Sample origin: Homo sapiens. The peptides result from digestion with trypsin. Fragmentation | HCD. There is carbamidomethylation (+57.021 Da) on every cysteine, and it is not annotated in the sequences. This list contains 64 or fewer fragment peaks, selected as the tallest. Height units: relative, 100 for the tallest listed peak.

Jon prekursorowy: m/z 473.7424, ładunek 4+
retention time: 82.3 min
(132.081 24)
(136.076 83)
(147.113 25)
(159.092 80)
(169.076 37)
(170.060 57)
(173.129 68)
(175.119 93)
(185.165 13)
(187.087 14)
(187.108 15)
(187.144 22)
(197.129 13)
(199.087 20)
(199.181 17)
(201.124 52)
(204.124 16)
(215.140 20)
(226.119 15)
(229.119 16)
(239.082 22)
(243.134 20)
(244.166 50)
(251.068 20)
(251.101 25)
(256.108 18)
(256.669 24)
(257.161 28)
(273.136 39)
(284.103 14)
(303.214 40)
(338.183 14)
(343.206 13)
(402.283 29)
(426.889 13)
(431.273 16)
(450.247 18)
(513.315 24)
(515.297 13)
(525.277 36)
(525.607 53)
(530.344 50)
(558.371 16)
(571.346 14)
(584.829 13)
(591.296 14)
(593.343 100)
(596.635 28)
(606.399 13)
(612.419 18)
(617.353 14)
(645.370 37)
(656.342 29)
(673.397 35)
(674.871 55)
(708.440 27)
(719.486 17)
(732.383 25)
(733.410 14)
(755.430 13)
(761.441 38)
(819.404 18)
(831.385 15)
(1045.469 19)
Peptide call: NWQDYGVREVDQVKR
Certainty: very strong, 99%
PTMs: none | Elemental formula: C82H126N26O26 | Calculated mass: 1890.9337 Da | Mass error: +3.6 ppm | Explained intensity: 40% | Cleavages seen: 9 of 14 | From protein: Marginal zone B- and B1-cell-specific protein (MZB1, Q8WU39) | Protein's organism: Homo sapiens
Peak annotations:
136.076	imm. Y
159.092	imm. W
175.119	y1+
257.161	y4-NH3++
273.136	a2+
284.103	b2-NH3+
303.214	y2+
402.283	y3+
450.247	y11+++
513.315	y4-NH3+
515.297	y8++
530.344	y4+
584.829	y10-NH3++
593.343	y10++
645.370	y5+
674.871	y11++
732.383	y12++